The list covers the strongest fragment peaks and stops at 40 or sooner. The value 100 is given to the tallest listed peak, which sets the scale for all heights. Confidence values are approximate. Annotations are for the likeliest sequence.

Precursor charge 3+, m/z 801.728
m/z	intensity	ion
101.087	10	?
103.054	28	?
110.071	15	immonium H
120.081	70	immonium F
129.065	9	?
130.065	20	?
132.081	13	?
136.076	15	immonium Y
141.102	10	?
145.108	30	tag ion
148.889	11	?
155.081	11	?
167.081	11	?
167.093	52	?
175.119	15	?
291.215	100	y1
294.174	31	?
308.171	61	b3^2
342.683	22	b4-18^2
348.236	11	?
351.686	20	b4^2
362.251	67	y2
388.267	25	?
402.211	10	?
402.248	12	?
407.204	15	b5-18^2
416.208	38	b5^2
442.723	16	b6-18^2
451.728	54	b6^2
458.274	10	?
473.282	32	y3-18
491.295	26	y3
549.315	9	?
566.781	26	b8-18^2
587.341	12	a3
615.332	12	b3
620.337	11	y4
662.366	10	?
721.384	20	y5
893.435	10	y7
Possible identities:
1. [iTRAQ4plex]-LYH[Carbamidomethyl]SEAFTVNFGDTEEAK[iTRAQ4plex] | 0.75
Precursor neutral mass: 2402.162 Da

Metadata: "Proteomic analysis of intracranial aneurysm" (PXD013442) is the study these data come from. Sample origin: Homo sapiens. The sample: material: brain vessel tissue; groups in itraq mix: control and three intracranial aneurysm subgroups (pooled). Enzymatic digestion was performed using trypsin. Fragmentation: HCD; instrument: LTQ Orbitrap.